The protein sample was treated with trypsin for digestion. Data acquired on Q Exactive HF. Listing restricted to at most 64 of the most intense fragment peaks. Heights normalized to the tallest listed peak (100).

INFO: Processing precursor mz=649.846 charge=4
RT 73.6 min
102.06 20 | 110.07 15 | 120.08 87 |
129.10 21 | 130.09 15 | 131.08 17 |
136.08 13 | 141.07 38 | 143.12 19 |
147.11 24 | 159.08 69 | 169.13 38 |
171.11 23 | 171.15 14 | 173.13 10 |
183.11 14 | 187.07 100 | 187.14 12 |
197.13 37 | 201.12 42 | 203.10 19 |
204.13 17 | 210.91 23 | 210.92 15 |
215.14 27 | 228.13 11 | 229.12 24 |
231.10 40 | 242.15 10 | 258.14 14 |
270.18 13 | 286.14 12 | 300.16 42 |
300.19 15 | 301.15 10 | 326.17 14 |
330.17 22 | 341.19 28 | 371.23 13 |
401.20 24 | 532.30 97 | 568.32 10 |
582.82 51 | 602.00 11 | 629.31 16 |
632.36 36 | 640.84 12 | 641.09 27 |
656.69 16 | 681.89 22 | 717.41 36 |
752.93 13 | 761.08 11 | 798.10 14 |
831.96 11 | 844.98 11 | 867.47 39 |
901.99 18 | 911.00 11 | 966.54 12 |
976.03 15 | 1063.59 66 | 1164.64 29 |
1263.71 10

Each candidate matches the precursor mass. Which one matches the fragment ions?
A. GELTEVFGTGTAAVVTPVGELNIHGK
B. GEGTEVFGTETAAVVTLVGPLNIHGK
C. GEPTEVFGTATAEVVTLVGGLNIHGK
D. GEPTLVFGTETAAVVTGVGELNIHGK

GELTEVFGTGTAAVVTPVGELNIHGK, listed as A.

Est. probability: 0.99
Peak identities: 187.07 [b2]; 532.30 [y10(2+)]; 120.08 [immonium F]; 159.08 [a2]; 1063.59 [y10]; 582.82 [y11(2+)]; 300.16 [b3]; 201.12 [internal VT]; 231.10 [internal TE]; 867.47 [y8]; 169.13 [internal PV-28]; 197.13 [internal PV]; 717.41 [y14(2+)]; 632.36 [y12(2+)]; 1164.64 [y11]; 341.19 [y3]; 215.14 [internal LT]; 229.12 [internal EV]; 401.20 [b4]; 147.11 [y1]; 171.11 [internal AV]; 681.89 [y13(2+)]; 330.17 [internal TEV]; 129.10 [y1-18]; 102.06 [immonium E]; 143.12 [internal AV-28]; 203.10 [internal TE-28]; 901.99 [y19-18(2+)]; 204.13 [y2]; 629.31 [b6]; 656.69 [y20(3+)]; 130.09 [y1-17]; 300.19 [internal VVT]; 110.07 [immonium H]; 183.11 [internal VT-18]; 371.23 [internal AVVT]; 270.18 [internal AVV]; 752.93 [y15(2+)]; 286.14 [internal VGE]; 966.54 [y9]; 187.14 [internal LT-28]; 831.96 [y17(2+)]; 228.13 [internal LN]; 911.00 [y19(2+)]; 1263.71 [y12]; 568.32 [y5]; 301.15 [internal GTAA]; 242.15 [internal AAV]; 173.13 [internal VT-28]